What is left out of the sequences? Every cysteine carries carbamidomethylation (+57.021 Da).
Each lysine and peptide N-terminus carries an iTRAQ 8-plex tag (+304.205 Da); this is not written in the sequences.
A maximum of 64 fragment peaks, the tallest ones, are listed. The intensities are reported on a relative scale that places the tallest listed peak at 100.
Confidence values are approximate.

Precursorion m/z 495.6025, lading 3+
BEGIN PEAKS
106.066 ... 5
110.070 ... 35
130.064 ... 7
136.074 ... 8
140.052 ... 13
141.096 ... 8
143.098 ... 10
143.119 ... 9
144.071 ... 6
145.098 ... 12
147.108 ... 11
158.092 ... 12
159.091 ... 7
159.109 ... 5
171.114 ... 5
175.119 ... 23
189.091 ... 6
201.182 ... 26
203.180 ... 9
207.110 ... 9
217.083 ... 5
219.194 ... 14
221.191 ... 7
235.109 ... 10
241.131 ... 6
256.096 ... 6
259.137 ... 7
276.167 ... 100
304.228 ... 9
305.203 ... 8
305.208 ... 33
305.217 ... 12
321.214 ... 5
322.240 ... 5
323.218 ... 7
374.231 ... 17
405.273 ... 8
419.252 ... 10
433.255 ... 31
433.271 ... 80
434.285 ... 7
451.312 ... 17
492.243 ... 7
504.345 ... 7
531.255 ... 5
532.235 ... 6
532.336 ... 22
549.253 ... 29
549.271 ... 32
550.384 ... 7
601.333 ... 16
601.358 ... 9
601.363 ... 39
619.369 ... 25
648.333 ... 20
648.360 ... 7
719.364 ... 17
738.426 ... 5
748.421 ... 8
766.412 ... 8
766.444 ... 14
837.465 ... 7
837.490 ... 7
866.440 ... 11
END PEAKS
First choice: QVSFAVGTDTR
Assignment confidence: 99%
Also possible: n/a
Modified residues: only the fixed ones
Formula: C57[13C]7H105N18[15N]O21
Monoisotopic mass: 1483.7938 Da
Bonds covered: 9 of 10
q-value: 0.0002
Measured neutral mass: 1483.786 Da
Order not fixed by the main ion series: T8-D9
Fragment ions:
175.119 → y1
276.167 → y2
492.243 → y4
549.271 → y5
648.333 → y6
719.364 → y7
866.440 → y8
433.271 → b1
532.336 → b2
619.369 → b3
766.444 → b4
837.465 → b5
158.092 → y1-NH3
259.137 → y2-NH3
531.255 → y5-H2O
532.235 → y5-NH3
601.363 → b3-H2O
748.421 → b4-H2O
405.273 → a1
504.345 → a2
143.119 → int(AV-CO)
171.114 → int(AV)
217.083 → int(TD)
235.109 → int(SF)

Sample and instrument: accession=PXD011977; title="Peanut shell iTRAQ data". This sample is of Arachis hypogaea origin. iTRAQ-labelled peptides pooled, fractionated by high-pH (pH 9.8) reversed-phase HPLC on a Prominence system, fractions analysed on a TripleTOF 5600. Sample details: run type: fraction series; material: shell; extract: high-pH reversed-phase peptide fraction; itraq channels: mixed treatment conditions. Proteolytic enzyme: trypsin. Acquisition was done on TripleTOF 5600.